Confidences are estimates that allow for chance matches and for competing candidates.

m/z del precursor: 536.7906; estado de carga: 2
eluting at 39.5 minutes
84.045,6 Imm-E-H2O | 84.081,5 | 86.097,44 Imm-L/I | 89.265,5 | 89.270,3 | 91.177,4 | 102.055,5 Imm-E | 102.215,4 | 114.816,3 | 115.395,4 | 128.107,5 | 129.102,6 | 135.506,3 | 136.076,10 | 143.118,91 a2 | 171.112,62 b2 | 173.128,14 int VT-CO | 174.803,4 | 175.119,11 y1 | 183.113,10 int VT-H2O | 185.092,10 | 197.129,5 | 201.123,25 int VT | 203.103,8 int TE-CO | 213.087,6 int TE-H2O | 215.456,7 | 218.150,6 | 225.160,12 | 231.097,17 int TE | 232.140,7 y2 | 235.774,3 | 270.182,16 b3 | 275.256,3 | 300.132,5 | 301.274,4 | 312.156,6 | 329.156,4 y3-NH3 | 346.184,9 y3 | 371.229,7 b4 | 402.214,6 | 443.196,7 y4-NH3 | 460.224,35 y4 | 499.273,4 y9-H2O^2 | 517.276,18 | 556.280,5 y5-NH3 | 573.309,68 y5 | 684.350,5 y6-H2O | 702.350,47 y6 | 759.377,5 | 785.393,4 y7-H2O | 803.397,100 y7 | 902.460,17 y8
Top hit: GLVTEINNGR (99%)
Modified residues: none
Chemical formula: C44H77N15O16
Theoretical neutral mass: 1071.5673 Da
Share of listed intensity explained: 82%
Backbone bonds with an ion: 8 of 9
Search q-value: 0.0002
Observed mass: 1071.567 Da
Order not shown by the fragments: G1-L2

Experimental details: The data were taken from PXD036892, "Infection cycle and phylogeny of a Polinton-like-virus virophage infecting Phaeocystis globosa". The study isolates and characterises a virophage (PgVV-14T) that co-infects the alga Phaeocystis globosa together with the giant virus PgV-14T. Proteomics was done on purified viral particles, a virophage-only lysate, and infected versus control cells at early, middle and late infection (4, 6 and 8 h). The proteins were cleaved with trypsin. MS2 fragmentation method: HCD.